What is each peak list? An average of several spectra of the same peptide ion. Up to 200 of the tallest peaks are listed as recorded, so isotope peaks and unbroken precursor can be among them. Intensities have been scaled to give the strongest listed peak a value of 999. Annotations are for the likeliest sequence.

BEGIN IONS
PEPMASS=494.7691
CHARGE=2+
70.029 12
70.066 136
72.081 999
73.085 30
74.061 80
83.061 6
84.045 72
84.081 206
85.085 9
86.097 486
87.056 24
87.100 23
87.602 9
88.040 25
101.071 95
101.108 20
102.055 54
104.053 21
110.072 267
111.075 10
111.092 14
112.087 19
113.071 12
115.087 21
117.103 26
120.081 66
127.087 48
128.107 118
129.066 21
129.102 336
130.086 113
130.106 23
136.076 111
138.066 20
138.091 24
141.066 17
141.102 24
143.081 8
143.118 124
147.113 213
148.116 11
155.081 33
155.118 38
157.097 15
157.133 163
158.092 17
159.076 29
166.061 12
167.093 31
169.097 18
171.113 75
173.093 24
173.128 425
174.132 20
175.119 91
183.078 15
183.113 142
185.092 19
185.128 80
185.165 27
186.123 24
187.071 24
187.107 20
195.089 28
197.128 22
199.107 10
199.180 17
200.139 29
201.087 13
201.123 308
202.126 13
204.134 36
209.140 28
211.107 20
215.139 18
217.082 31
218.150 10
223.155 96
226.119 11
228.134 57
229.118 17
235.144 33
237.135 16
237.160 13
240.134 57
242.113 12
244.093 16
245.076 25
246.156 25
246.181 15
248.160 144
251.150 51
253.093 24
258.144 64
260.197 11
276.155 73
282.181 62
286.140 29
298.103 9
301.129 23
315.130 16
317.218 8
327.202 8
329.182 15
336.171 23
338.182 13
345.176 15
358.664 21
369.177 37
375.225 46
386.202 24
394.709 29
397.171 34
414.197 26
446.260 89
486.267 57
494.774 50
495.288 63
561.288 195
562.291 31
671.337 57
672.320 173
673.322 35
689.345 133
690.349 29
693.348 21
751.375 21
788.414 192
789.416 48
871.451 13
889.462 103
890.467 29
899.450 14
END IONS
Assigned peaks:
ion	m/z
V immonium	72.08
V immonium 13C	73.09
T immonium	74.06
E-H2O immonium	84.05
K-NH3 immonium	84.08
K-NH3 immonium 13C	85.09
D immonium	88.04
Q immonium	101.07
K immonium	101.11
E immonium	102.06
y1-H2O	129.10
y1-NH3	130.09
y1-H2O 13C	130.11
internal-AV-CO	143.12
y1	147.11
y1 13C	148.12
internal-DA-CO	159.08
internal-AV	171.11
a2	173.13
a2 13C	174.13
b2-H2O	183.11
internal-DA	187.07
internal-VQ-CO	200.14
b2	201.12
b2 13C	202.13
internal-VE-H2O	211.11
internal-VQ	228.13
internal-VE	229.12
internal-QD	244.09
y2-H2O	258.14
y2	276.16
b3-H2O	282.18
internal-DAV	286.14
internal-QDA	315.13
internal-TVQ	329.18
y6-H2O^2	336.17
y6^2	345.18
y3	375.23
y7-NH3^2	386.20
y7^2	394.71
internal-VQDA	414.20
y4	446.26
parent^2	494.77
y5	561.29
y5 13C	562.29
y6-H2O	671.34
y6-NH3	672.32
y6-NH3 13C	673.32
y6	689.35
y6 13C	690.35
y7	788.41
y7 13C	789.42
y8-H2O	871.45
y8	889.46
y8 13C	890.47
Sequence: VTVQDAVEK
Conf.: probable
Mods: none
Molecular formula: C42H73N11O16
Cleavages seen: 8 of 8
Order not fixed by the main ion series: none

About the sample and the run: The biological source of the sample is Escherichia coli. How were the ions fragmented? By HCD.